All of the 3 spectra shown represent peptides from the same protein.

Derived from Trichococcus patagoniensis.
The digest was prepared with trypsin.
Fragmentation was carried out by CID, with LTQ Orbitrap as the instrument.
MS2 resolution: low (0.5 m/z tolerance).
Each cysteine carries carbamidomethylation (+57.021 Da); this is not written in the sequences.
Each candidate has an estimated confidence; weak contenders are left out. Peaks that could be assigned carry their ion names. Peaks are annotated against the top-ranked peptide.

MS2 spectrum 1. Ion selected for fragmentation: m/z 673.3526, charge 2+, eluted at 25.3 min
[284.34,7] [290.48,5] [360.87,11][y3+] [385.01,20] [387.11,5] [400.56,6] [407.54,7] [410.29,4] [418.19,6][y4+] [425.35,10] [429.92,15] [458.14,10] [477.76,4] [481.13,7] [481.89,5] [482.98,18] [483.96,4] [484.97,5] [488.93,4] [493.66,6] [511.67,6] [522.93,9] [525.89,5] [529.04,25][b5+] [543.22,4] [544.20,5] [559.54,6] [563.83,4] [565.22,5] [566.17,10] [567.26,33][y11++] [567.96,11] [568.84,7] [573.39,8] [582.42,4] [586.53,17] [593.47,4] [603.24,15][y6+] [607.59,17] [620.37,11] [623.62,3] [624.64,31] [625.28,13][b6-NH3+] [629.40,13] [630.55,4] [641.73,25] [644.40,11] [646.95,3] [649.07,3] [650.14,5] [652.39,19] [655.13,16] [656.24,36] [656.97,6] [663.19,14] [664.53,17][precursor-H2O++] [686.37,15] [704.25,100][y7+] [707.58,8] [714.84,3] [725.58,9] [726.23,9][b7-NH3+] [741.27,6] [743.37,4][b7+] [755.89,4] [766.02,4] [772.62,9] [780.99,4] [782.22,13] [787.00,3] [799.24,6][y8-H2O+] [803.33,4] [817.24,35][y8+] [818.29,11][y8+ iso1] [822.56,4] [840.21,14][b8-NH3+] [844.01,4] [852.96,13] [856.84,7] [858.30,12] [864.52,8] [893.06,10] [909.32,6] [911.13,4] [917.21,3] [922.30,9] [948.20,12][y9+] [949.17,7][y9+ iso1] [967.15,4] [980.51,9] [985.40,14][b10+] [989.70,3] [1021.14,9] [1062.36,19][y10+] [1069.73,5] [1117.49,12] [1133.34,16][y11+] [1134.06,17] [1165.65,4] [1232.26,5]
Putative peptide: LVANMITNAGADR [0.99]

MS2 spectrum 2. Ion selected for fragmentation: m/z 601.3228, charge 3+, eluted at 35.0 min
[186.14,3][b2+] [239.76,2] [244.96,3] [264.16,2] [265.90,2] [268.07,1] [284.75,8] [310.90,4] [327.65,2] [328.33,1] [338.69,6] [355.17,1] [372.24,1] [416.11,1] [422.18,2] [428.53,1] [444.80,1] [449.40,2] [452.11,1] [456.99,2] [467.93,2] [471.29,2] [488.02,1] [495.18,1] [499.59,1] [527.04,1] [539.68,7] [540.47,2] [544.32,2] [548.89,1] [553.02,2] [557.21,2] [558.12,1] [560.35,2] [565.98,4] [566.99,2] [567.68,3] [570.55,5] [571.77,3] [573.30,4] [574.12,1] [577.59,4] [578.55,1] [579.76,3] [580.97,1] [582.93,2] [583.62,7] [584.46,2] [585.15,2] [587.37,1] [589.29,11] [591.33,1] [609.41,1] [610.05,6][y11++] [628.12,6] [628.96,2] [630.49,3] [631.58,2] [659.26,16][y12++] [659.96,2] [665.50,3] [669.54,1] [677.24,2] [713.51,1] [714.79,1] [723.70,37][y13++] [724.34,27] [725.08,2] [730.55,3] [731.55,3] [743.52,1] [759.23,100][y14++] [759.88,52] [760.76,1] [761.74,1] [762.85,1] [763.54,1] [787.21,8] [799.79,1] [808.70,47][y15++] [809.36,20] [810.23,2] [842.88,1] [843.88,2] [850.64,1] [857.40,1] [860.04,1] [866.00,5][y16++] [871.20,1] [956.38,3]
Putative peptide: ANVAEVM[Oxidation]NIIGNVEGKK [0.99]

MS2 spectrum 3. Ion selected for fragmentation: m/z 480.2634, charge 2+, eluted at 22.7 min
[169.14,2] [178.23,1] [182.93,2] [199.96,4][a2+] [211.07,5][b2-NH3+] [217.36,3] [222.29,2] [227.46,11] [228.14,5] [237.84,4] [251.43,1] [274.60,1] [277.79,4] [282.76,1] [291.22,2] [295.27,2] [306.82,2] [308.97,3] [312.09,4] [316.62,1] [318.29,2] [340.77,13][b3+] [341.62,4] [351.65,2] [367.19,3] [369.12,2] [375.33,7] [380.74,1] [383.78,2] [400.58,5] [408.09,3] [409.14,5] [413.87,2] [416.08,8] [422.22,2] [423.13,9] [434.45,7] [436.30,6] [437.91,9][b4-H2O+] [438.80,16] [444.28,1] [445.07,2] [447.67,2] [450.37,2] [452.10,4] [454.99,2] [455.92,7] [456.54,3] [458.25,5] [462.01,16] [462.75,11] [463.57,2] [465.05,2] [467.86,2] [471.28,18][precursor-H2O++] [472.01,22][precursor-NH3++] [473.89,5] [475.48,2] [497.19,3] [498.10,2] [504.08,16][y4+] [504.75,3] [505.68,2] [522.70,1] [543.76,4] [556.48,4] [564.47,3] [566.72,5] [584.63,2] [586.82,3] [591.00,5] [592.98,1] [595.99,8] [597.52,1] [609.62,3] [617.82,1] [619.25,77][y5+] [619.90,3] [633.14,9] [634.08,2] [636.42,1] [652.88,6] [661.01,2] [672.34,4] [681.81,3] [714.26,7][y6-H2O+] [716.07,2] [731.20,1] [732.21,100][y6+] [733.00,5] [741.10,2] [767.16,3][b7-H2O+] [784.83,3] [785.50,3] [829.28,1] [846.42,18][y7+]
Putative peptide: INIDESIR [0.99]

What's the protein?
Ribose-phosphate pyrophosphokinase (prs, A0A2T5IPA8).

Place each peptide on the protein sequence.
INIDESIR (48-55), LVANMITNAGADR (117-129), ANVAEVMNIIGNVEGKK (205-221).

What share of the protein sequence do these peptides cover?
38 of 326 amino acid residues (12%).